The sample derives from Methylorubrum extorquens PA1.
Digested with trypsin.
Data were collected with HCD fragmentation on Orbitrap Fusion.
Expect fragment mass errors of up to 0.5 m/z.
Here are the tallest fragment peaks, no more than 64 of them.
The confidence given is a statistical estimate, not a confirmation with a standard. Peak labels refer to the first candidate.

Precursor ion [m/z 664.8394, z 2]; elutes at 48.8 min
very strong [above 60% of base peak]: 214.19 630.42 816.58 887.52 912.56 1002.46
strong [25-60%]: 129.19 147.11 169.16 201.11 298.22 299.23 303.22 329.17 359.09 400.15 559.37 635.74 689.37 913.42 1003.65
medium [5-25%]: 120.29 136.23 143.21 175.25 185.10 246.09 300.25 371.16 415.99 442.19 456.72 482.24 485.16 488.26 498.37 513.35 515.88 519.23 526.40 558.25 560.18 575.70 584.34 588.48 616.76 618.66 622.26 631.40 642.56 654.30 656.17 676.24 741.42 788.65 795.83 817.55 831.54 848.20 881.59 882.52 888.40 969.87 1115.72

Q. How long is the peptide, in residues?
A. Residues: 13.

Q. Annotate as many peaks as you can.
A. 175.25 y1; 246.09 y2; 488.26 y4; 559.37 y5; 630.42 y6; 816.58 y7; 887.52 y8; 1002.46 y9; 1115.72 y10; 143.21 b2; 214.19 b3; 442.19 b5; 513.35 b6; 656.17 prec-H2O²⁺; 560.18 y5 13C; 631.40 y6 13C; 817.55 y7 13C; 888.40 y8 13C; 1003.65 y9 13C

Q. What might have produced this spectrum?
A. AAALDAWAAQNAR
Posterior probability: 99%

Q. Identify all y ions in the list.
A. y1, y2, y4, y5, y6, y7, y8, y9 and y10.